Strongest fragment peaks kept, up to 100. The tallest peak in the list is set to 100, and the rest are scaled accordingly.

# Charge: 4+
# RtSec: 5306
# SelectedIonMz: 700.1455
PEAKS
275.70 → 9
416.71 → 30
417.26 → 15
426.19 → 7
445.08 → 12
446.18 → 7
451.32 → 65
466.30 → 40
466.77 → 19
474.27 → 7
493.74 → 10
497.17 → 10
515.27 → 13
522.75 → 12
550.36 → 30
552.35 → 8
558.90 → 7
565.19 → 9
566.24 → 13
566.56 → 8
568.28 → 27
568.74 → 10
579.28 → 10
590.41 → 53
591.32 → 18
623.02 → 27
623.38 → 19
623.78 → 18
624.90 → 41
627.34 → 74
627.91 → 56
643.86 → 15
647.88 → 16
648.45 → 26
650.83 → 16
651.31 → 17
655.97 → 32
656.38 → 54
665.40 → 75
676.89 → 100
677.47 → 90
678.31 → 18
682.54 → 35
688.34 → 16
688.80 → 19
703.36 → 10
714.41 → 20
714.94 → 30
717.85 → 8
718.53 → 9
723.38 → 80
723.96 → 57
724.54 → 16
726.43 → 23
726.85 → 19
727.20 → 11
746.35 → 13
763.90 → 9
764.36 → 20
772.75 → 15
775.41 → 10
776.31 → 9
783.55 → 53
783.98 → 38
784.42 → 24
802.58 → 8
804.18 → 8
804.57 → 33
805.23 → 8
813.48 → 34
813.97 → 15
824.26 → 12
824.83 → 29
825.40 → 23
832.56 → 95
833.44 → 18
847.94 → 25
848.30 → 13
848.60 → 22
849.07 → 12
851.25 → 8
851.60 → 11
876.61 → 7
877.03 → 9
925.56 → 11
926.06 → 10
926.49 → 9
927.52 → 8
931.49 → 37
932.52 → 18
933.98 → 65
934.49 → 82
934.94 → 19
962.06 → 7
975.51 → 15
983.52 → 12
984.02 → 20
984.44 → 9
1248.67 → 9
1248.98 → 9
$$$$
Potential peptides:
1) [TMTpro]-DAVIEVDGENVVPAVHAVLDK[TMTpro] [near certain]
Modified residues: a TMTpro tag on the N-terminus and a TMTpro tag on K21
Calculated mass: 2796.5519 Da
Intensity explained: 32%
Cleavages seen: 10 of 20
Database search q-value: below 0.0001
Annotation: y1 at 451.32, b2-NH3 at 474.27, y2 at 566.24, b3 at 590.41, b3 iso1 at 591.32, y16³⁺ at 656.38, y10²⁺ at 676.89, b4 at 703.36, b11²⁺ at 723.38, y11²⁺ at 726.43, y12²⁺ at 783.55, b5 at 832.56, b5 iso1 at 833.44, y13²⁺ or b14-H2O²⁺ at 847.94, y14²⁺ at 876.61, b6 at 931.49, b6 iso1 at 932.52, y15²⁺ at 934.49, y16²⁺ at 983.52

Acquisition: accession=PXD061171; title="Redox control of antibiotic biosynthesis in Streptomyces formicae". The biological source of the sample is Streptomyces formicae. Conditions of this sample: material: whole-cell biomass; medium: SFM agar; time: 5 days growth. Proteins were subjected to digestion with trypsin. Peptides were fragmented with CID and the spectra were recorded on Orbitrap Eclipse. Fragment masses are of low resolution, good to about 0.5 m/z.